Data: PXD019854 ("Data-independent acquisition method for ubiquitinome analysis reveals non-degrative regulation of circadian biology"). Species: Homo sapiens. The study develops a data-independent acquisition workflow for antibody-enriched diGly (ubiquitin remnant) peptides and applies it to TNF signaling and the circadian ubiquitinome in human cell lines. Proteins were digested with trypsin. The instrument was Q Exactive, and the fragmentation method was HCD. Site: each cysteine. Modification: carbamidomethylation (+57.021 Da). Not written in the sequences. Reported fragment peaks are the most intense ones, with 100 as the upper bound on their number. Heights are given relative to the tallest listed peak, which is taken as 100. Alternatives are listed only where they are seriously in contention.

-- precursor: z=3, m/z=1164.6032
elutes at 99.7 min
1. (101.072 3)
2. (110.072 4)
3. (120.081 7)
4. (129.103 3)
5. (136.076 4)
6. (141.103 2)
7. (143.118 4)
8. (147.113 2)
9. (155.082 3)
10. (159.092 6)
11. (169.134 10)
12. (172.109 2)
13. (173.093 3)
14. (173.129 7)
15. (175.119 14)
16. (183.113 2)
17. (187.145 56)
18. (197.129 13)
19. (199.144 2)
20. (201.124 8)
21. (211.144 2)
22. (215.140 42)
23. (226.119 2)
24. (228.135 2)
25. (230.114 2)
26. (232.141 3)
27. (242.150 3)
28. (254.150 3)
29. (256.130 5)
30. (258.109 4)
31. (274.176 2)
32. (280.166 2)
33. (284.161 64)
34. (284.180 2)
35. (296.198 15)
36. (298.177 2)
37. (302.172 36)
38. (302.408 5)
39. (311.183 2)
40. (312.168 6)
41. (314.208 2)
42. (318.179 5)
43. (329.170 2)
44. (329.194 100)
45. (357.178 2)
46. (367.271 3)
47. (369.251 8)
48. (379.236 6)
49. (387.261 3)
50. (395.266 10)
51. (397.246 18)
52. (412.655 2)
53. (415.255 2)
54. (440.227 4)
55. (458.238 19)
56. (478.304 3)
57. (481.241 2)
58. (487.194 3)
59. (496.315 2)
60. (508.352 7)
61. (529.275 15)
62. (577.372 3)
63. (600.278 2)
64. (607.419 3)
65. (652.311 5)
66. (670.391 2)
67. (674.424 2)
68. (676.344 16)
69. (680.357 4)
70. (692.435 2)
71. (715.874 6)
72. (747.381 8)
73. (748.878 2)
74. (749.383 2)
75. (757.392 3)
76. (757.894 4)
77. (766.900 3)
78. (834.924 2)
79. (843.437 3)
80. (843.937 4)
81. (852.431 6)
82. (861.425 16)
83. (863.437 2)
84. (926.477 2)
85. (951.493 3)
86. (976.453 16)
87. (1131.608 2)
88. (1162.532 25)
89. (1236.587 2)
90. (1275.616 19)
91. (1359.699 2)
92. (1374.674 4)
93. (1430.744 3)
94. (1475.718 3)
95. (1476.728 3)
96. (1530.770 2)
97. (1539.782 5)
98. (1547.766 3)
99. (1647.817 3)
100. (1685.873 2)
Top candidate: TLSLPVVVIVHGSQDNNATATVLWDNAFAEPGR
Probability: 0.99
Competing matches: none found
Chemical formula: C155H243N43O49; Precursor mass error: +0.9 ppm; Matched intensity: 78%; Bonds covered: 16 of 32; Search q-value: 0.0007; From protein: Signal transducer and activator of transcription 5B (STAT5B, P51692); Location: 461-493; Taxon: Homo sapiens; Observed mass: 3490.788 Da; Order not shown by the fragments: T1-L2, P5-A18, T19-T21
Fragment assignments:
101.072  imm Q
110.072  imm H
120.081  imm F
155.082  int(PG)
159.092  imm W
173.093  int(AT)
173.129  int(LS-CO)
175.119  y1
183.113  int(LS-H2O)
187.145  a2
197.129  b2-H2O
199.144  int(VV)
201.124  int(LS)
211.144  int(LP)
215.140  b2
232.141  y2
274.176  a3
280.166  int(SLP-H2O)
284.161  b3-H2O
296.198  int(PVV)
298.177  int(SLP)
302.172  b3
311.183  y3-H2O
312.168  y3-NH3
314.208  int(LSL)
329.194  y3
387.261  a4
395.266  int(PVVV)
397.246  b4-H2O
415.255  b4
440.227  y4-H2O
458.238  y4
487.194  int(WDNA)
508.352  int(PVVVI)
529.275  y5
607.419  int(PVVVIV)
676.344  y6
692.435  b7-H2O
747.381  y7
861.425  y8
976.453  y9
1162.532  y10
1275.616  y11
1374.674  y12
1530.770  y29-NH3²⁺
1647.817  y15